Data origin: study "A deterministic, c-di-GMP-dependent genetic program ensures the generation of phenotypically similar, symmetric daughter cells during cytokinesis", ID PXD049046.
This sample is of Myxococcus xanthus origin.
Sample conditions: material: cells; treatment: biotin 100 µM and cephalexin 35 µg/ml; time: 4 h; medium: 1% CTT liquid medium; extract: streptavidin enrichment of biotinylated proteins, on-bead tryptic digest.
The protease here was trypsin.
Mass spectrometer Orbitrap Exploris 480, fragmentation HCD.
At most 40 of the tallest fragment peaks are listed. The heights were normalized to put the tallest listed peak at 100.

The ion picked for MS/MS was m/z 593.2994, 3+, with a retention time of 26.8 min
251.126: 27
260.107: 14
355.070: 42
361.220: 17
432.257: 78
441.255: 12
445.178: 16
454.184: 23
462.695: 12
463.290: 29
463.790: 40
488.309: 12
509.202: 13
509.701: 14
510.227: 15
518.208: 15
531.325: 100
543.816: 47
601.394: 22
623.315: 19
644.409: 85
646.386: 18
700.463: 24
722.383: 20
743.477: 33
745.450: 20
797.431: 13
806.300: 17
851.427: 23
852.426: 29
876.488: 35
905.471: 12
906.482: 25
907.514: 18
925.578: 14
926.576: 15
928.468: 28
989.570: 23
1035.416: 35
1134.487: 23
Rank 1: N[Deamidated]YEHFNTQVLVASVR
ID confidence: 55%
Not ruled out: NYEHFN[Deamidated]TQVLVASVR (40%)
Protein's organism: Myxococcus xanthus
Interpreted peaks (best match):
m/z 361.220: y3
m/z 432.257: y4
m/z 445.178: b7-H2O++
m/z 454.184: b7++
m/z 509.202: b8-H2O++
m/z 509.701: b8-NH3++
m/z 518.208: b8++
m/z 531.325: y5
m/z 543.816: y10++
m/z 644.409: y6
m/z 743.477: y7
m/z 806.300: b6
m/z 1035.416: b8
m/z 1134.487: b9